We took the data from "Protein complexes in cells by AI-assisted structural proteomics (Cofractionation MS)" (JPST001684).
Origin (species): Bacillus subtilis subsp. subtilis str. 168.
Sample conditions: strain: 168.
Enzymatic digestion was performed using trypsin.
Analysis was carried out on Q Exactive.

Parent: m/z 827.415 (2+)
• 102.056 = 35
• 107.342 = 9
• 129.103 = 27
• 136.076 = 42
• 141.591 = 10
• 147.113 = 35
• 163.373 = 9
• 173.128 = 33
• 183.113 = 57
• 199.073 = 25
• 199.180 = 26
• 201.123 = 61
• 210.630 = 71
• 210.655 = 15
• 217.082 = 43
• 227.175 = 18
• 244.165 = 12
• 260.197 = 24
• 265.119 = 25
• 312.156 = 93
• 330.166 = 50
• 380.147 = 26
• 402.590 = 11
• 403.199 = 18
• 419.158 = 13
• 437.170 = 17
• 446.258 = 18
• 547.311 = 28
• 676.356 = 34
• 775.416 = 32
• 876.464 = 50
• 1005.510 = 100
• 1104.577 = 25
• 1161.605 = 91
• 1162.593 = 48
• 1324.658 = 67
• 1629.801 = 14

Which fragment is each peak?
102.06: immonium E
129.10: y1-H2O
136.08: immonium Y
147.11: y1
173.13: a2
183.11: b2-H2O
199.07: int(SE-H2O)
201.12: b2
217.08: int(SE)
260.20: y2
312.16: b3-H2O
330.17: b3
380.15: int(SEY)
437.17: int(SEYG)
446.26: y4
547.31: y5
676.36: y6
775.42: y7
876.46: y8
1005.51: y9
1104.58: y10
1161.61: y11
1324.66: y12

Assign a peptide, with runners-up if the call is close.
ISEYGVETVETGEIK
Posterior probability: 99%